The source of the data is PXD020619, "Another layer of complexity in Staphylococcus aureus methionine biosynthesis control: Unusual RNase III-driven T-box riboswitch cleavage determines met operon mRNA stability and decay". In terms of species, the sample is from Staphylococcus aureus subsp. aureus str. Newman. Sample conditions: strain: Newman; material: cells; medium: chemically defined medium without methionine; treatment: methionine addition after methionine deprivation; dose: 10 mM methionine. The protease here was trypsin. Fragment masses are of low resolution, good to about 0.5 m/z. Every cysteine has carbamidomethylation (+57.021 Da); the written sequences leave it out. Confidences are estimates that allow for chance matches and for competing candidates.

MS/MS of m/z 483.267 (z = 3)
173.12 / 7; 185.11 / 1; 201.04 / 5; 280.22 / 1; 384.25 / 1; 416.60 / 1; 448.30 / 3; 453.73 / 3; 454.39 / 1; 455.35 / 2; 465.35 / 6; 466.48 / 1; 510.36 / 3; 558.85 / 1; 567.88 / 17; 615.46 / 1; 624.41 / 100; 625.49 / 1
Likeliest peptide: SLLDIASHDLK(+8)DI
How sure: 90%
Formula: C57[13C]6H106N14[15N]2O22
Monoisotopic mass: 1446.7810 Da
Matched intensity: 86%
Bonds covered: 4 of 12
Identified fragments: [(624.41, "y(11)++"), (567.88, "y(10)++"), (173.12, "a(2)"), (201.04, "b(2)"), (510.36, "y(9)++"), (453.73, "y(8)++")]